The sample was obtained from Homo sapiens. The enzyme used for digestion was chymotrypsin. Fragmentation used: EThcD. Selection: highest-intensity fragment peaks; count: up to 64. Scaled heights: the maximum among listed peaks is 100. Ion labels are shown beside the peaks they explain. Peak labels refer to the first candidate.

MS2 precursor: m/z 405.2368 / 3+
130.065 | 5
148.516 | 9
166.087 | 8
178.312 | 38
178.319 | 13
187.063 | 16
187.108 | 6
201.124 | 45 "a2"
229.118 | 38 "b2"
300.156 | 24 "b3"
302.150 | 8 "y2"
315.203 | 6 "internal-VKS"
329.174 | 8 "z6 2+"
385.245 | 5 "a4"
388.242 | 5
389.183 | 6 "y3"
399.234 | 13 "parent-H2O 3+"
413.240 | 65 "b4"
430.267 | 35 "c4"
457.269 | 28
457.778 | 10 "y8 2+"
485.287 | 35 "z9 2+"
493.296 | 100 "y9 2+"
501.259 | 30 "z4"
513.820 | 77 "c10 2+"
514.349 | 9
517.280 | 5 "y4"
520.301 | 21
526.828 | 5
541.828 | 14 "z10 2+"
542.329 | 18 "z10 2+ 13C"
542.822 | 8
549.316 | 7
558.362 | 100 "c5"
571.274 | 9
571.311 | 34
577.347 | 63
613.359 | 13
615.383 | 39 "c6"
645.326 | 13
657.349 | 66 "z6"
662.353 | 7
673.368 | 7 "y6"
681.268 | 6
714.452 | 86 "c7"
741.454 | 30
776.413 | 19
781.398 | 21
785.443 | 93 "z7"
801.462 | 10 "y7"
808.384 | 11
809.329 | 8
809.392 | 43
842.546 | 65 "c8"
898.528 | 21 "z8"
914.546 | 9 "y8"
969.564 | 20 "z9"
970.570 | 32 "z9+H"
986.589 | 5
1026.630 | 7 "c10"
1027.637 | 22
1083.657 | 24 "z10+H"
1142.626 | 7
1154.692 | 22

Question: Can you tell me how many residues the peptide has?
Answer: The peptide is 11 residues long.

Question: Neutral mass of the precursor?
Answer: Taking the proton mass 1.00728 off the m/z and then multiplying by 3 gives 1212.689 Da.

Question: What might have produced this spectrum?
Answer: DLAIKGVKSPW (confidence 0.99)

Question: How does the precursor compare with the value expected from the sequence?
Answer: Theoretical m/z = 405.2362, thus error = +1.6 ppm.